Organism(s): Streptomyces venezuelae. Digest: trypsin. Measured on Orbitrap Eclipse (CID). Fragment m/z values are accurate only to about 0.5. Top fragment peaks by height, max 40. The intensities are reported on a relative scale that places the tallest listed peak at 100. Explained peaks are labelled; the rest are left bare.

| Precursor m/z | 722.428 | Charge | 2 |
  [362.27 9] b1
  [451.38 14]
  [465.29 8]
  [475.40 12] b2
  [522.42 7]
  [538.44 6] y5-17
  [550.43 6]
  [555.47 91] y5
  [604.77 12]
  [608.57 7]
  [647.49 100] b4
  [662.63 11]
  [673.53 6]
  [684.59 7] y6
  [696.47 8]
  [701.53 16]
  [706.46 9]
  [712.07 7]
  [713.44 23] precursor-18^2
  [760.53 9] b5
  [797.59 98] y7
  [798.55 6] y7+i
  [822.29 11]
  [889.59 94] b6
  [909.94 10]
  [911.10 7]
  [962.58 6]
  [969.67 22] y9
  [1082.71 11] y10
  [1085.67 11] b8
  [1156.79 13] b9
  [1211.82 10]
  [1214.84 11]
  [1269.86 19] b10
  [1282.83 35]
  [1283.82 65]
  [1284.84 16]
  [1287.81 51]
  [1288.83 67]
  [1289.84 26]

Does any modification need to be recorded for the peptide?
Yes. What should be reported: a TMTpro tag on the N-terminus.

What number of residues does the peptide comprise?
11 residues in total.

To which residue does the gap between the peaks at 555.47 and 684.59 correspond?
Subtraction gives 129.12, which matches the residue mass of glutamate (E) (129.04).

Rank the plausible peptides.
(tmtpro)-GLGDLEPVALR (99%)

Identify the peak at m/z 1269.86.
The signal at m/z 1269.86 corresponds to b10, namely the first 10 residues (GLGDLEPVAL), charge 1+.